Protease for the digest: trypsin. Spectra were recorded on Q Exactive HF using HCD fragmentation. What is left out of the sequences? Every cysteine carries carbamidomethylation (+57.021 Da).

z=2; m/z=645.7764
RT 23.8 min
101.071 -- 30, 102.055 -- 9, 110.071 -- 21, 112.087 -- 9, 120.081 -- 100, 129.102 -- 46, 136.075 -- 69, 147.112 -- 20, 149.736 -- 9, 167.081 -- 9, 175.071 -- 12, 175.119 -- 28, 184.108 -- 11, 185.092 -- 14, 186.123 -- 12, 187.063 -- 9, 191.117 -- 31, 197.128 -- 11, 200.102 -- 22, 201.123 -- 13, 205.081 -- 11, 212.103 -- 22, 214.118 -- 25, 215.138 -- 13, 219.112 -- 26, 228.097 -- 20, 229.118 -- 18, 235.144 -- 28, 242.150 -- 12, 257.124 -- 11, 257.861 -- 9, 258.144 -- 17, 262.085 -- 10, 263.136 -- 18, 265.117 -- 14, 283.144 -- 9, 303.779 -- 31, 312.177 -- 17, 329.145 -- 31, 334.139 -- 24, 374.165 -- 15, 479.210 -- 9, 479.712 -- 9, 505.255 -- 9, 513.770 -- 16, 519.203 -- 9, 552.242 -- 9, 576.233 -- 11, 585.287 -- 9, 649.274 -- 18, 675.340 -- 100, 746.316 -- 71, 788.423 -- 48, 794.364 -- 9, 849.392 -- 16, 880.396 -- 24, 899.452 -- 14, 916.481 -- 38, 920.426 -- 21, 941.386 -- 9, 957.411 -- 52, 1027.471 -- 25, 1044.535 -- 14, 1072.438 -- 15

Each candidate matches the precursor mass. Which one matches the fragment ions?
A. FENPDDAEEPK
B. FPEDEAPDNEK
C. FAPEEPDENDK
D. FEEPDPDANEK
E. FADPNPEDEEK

Candidate E, FADPNPEDEEK. Matched b and y fragment ions: 1 for A, 2 for B, 3 for C, 1 for D and 7 for E.

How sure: almost certain
Peak assignments: 147.112 = y1 | 746.316 = y6 | 957.411 = y8 | 479.210 = y8²⁺ | 1072.438 = y9 | 219.112 = b2 | 334.139 = b3 | 129.102 = y1-H2O | 258.144 = y2-H2O | 191.117 = a2 | 102.055 = imm. E | 120.081 = imm. F | 479.712 = y8²⁺ 13C